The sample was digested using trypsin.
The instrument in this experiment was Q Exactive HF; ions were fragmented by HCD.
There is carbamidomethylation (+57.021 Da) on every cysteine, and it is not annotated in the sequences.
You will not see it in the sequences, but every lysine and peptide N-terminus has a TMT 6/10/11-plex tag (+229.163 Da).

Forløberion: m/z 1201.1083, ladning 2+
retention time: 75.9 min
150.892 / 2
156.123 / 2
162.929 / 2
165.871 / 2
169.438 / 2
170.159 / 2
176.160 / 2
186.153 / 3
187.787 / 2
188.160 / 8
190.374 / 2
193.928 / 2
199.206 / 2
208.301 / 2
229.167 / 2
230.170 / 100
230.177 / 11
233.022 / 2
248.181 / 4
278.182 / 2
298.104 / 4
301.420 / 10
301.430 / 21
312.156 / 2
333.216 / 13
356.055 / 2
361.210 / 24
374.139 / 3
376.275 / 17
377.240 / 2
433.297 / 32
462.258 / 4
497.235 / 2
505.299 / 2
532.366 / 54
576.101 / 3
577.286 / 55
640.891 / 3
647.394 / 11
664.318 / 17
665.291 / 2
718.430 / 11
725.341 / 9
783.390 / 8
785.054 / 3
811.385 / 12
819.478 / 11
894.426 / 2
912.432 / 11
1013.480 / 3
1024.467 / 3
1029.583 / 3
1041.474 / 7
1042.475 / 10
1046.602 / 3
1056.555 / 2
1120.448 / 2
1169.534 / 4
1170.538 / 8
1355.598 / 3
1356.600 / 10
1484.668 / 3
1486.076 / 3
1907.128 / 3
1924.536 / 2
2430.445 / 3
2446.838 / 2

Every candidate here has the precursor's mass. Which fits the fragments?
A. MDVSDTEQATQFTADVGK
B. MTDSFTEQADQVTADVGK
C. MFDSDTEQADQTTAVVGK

Select B (MTDSFTEQADQVTADVGK). Compare the matched b and y ions: 7 for A, 16 for B and 4 for C.

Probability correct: 99%
Peaks accounted for:
230.170	tag ion
333.216	a1
361.210	b1
376.275	y1
433.297	y2
462.258	b2
532.366	y3
577.286	b3
647.394	y4
664.318	b4
718.430	y5
783.390	a5
811.385	b5
819.478	y6
894.426	b6-H2O
912.432	b6
1013.480	a7
1029.583	y8-NH3
1041.474	b7
1046.602	y8
1169.534	b8
1355.598	b10